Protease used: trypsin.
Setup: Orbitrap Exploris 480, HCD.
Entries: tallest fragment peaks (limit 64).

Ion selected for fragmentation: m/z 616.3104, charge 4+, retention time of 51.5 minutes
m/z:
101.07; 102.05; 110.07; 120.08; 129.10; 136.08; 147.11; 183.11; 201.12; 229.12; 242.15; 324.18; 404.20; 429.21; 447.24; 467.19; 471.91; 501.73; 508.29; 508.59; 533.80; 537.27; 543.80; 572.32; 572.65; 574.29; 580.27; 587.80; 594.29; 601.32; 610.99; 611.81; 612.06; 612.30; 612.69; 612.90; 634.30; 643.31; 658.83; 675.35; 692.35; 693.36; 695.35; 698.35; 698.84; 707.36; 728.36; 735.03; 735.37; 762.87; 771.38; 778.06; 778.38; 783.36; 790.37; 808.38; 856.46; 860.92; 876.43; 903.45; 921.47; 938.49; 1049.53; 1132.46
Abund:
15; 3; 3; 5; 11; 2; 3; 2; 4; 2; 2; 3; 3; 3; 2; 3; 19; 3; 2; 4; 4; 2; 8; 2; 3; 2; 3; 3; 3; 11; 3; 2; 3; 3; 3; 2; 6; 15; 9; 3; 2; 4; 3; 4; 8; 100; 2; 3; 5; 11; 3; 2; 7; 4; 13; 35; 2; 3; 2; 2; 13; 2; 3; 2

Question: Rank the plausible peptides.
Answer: {"EVIHDVDIQPDDAAAAREVRDK": 0.99}

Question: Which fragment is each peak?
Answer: 101.07 is Q immonium, 102.05 is a_1+, 110.07 is H immonium, 129.10 is y_1-H2O+, 147.11 is y_1+, 201.12 is a_2+, 229.12 is b_2+, 242.15 is int. IQ, 467.19 is int. HDVD, 471.91 is y_13+++, 508.29 is y_9++, 543.80 is y_10++, 594.29 is b_5+, 601.32 is y_11++, 611.81 is p-H2O++++, 612.06 is p-NH3++++, 612.30 is p-NH3++++ isotope, 658.83 is y_12++, 675.35 is b_6-H2O+, 693.36 is b_6+, 698.35 is y_13-H2O++, 698.84 is y_13-NH3++, 707.36 is y_13++, 762.87 is y_14-NH3++, 771.38 is y_14++, 790.37 is b_7-H2O+, 808.38 is b_7+, 856.46 is y_7-NH3+, 876.43 is y_16-H2O++, 903.45 is b_8-H2O+, 921.47 is b_8+, 1049.53 is b_9+